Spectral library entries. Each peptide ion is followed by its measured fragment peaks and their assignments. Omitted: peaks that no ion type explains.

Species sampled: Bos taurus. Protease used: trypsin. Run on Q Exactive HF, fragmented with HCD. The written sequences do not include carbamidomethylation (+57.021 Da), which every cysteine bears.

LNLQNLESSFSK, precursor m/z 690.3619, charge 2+
[147.113,507] = y(1),[200.140,329] = a(2),[211.106,329] = b(2)-NH3,[228.134,1000] = b(2),[341.219,423] = b(3),[555.276,309] = y(5),[684.313,452] = y(6),[911.443,433] = y(8)
ID confidence: firm, 99%

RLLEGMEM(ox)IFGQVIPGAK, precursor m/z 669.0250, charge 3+
[147.113,184] = y(1),[201.124,81] = y(2)-NH3,[226.119,87] = int(PGA),[258.144,132] = y(3)-NH3,[333.156,90] = int(FGQ),[372.224,1000] = y(4),[485.306,109] = y(5),[512.316,109] = b(4),[584.379,87] = y(6),[700.382,148] = b(6),
[769.455,308] = y(8),[829.420,191] = b(7),[916.521,266] = y(9),[976.462,322] = b(8),[1061.554,80] = a(9),[1089.542,204] = b(9)
ID confidence: good, 90%
Close rivals: RLLEGM(ox)EMIFGQVIPGAK - speculative, 5%